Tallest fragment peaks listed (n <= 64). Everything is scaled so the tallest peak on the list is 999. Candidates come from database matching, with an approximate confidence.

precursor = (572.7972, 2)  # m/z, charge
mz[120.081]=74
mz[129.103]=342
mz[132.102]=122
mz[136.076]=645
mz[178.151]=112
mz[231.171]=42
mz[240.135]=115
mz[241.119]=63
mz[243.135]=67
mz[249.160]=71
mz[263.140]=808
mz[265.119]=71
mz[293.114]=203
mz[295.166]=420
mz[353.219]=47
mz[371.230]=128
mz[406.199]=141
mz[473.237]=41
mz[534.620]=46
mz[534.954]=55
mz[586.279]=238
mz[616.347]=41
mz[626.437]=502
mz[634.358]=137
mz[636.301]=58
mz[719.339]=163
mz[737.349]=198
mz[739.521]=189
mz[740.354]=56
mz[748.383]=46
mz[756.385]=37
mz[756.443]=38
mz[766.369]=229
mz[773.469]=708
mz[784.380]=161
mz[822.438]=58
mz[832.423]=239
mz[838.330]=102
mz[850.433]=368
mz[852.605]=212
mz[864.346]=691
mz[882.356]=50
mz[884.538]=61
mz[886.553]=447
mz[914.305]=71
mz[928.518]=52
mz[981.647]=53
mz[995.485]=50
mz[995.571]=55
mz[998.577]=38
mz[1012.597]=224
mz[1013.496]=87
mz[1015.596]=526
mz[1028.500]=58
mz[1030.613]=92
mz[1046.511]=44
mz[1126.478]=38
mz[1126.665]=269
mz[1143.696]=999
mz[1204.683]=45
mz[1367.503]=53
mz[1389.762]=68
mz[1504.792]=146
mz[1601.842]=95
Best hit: SEKQYTIYI [99%]
Modified residues: none
Monoisotopic mass: 1143.5812 Da
Explained intensity: 21%
Bond coverage: 6 of 8
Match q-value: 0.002
Neutral mass: 1143.580 Da
Peak annotations:
132.102	y1
295.166	y2
928.518	y7
473.237	b4
636.301	b5
737.349	b6
850.433	b7
1013.496	b8
719.339	b6-H2O
832.423	b7-H2O
995.485	b8-H2O
822.438	a7
136.076	imm. Y
Likely co-fragmented peptide: KEIPRIFQI/2 at m/z 572.35, with b3 371.230, y6 773.469, b7 884.538, y7 886.553, b8 1012.597, y8 1015.596

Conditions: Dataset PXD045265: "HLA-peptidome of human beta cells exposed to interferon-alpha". This sample is of Homo sapiens origin. Sample conditions: strain: ECN90 beta-cell line; material: pancreatic beta cells; treatment: interferon-alpha; fraction: odd HPLC fractions pool. Digestion enzyme: none used. Instrument used: Q Exactive HF.